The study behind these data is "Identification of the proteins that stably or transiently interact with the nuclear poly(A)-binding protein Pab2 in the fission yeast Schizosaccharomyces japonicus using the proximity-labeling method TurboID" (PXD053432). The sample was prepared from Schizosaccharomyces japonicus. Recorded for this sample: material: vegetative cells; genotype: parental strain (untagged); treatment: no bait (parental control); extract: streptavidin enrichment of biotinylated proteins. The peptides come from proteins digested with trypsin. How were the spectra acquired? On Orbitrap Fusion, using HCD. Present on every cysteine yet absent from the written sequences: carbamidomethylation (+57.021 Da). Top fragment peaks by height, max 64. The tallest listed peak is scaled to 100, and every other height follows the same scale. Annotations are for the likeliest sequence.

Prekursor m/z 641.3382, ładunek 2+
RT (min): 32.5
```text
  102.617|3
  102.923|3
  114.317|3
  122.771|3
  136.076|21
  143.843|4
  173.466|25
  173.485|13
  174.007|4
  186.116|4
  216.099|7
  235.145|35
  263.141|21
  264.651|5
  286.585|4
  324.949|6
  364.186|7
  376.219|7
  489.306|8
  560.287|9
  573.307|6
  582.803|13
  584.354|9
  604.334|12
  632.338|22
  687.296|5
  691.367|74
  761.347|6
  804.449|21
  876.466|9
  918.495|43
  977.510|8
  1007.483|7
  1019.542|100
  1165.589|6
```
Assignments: y4 at 376.219, y5 at 489.306, y6 at 604.334, y7 at 691.367, y8 at 804.449, y9 at 918.495, y10 at 1019.542, b2 at 263.141, b3 at 364.186, y11-NH3 at 1165.589, y11-H2O++ at 582.803, b5-H2O at 573.307, a2 at 235.145, p-H2O++ at 632.338, internal TN at 216.099, immonium Y at 136.076
Likeliest peptide: VYTNISDISAAK - 0.99
Mods: none; Chemical formula: C56H92N14O20; Mass error: +0.5 ppm; Explained intensity: 75%; Protein match: Aspartate--tRNA ligase, cytoplasmic (drs1, B6K008); Position in protein: 91-102; Precursor neutral mass: 1280.662 Da; Residues the ladder does not order: V1-Y2, S9-K12